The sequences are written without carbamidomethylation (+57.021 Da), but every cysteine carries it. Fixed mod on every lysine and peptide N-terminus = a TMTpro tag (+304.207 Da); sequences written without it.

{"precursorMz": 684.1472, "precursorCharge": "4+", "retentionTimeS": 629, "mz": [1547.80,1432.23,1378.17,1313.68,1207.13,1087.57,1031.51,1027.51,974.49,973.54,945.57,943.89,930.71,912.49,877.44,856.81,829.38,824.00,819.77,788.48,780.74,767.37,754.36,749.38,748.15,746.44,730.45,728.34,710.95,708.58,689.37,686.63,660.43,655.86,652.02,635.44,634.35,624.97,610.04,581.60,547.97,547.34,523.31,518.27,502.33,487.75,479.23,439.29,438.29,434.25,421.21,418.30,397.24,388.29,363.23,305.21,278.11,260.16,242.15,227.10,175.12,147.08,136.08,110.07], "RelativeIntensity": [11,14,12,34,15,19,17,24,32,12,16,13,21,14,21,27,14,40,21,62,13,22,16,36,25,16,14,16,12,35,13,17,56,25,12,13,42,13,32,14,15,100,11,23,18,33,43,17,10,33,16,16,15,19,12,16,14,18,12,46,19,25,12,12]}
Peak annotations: {"175.12": "y1", "634.35": "y6", "749.38": "y7", "877.44": "y8", "974.49": "y9", "487.75": "y9^2", "1087.57": "y10", "1313.68": "y12", "973.54": "y15^2", "434.25": "b1", "547.34": "b2", "660.43": "b3", "788.48": "b4", "710.95": "b7^2", "824.00": "b9^2", "479.23": "y9-NH3^2", "227.10": "int PE", "242.15": "int LQ", "746.44": "int SKPE", "305.21": "whole tag"}
Top hit: ELLQLSKPELPQDGTSTLR - 99%
PTMs: only the fixed ones
Molecular formula: C108[13C]14H207N27[15N]4O38
Calculated mass: 2732.5569 Da
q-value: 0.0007
Species: Homo sapiens

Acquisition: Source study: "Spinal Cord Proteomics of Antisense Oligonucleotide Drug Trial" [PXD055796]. Species sampled: Homo sapiens. Sample conditions: run type: fraction series; material: spinal cord tissue; extract: high-pH reversed-phase peptide fraction; fraction: 06. For digestion, trypsin was used. MS/MS on Orbitrap Astral, fragmentation by HCD.